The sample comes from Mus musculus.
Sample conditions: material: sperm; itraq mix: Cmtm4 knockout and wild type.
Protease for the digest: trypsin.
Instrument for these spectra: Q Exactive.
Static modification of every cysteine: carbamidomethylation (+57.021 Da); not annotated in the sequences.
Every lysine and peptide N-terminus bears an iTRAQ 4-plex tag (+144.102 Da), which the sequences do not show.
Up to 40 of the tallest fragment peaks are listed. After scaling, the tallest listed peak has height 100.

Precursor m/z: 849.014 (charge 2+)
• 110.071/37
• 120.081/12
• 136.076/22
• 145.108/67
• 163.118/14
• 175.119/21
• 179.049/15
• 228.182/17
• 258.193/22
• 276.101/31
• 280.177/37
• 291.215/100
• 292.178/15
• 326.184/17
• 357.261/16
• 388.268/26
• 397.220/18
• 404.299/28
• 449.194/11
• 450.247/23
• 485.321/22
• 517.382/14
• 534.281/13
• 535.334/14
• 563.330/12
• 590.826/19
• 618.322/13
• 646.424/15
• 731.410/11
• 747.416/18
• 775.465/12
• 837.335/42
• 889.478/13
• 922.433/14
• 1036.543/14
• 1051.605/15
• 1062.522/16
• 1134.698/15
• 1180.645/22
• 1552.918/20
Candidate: FTGLSKEELLK (very high, 99%)
PTMs: only the fixed ones
Monoisotopic mass: 1696.0136 Da
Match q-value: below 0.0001
Protein match: Amino acid transporter heavy chain SLC3A2 (Slc3a2, P10852)
Position in protein: 54-64
Residues the ladder does not order: T2-G3, S5-K6
Labelled peaks: 120.081 imm(F) | 145.108 tag ion | 291.215 y1 | 292.178 b1 | 404.299 y2 | 450.247 b3 | 517.382 y3 | 535.334 a4 | 563.330 b4 | 590.826 b8++ | 618.322 int. SKEE | 646.424 y4 | 775.465 y5 | 1051.605 b7 | 1134.698 y7 | 1180.645 b8